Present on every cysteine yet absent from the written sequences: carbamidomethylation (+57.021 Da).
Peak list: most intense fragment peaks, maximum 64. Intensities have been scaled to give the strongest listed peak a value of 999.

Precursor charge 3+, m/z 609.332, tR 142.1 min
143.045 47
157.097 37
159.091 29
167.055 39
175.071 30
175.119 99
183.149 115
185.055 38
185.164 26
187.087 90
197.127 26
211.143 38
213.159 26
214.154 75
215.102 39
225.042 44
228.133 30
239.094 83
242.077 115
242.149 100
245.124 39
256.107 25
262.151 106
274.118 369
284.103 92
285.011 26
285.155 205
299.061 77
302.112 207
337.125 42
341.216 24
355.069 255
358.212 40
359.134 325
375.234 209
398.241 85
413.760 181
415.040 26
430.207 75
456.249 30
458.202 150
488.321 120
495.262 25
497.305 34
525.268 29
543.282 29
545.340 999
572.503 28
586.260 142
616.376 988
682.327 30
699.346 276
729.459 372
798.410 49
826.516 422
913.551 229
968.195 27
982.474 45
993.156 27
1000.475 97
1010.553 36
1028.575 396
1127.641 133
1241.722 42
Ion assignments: {"175.119": "y1 +R", "262.151": "y2 +S", "375.234": "y3 +L", "488.321": "y4 +L", "545.340": "y5 +G", "616.376": "y6 +A", "729.459": "y7 +L", "826.516": "y8 +P", "413.760": "y8²⁺", "913.551": "y9 +S", "1028.575": "y10 +D", "1127.641": "y11 +V", "302.112": "b2 +DW", "359.134": "b3 +G", "458.202": "b4 +V", "586.260": "b5 +Q", "699.346": "b6 +I", "798.410": "b7 +V", "1000.475": "b9 +DS", "245.124": "y2-NH3", "358.212": "y3-NH3", "1010.553": "y10-H2O", "284.103": "b2-H2O", "682.327": "b6-NH3", "982.474": "b9-H2O", "274.118": "a2", "430.207": "a4", "157.097": "internal GV", "183.149": "internal PL-CO", "185.164": "internal IV-CO", "211.143": "internal PL", "213.159": "internal IV", "214.154": "internal QI-CO", "215.102": "internal VD", "228.133": "internal VQ", "242.149": "internal QI", "285.155": "internal GVQ", "341.216": "internal VQI", "398.241": "internal GVQI", "159.091": "immonium W"}
ID: DWGVQIVDSPLAGLLSR (secure, 99%)
Modifications: none; Theoretical neutral mass: 1824.9734 Da; Share of listed intensity explained: 85%; Protein match: Thiol peroxidase (tpx, Q6MQY7); Taxon: Bdellovibrio bacteriovorus

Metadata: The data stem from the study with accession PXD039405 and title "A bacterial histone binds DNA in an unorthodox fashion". Proteins were digested with trypsin. Acquired with HCD fragmentation.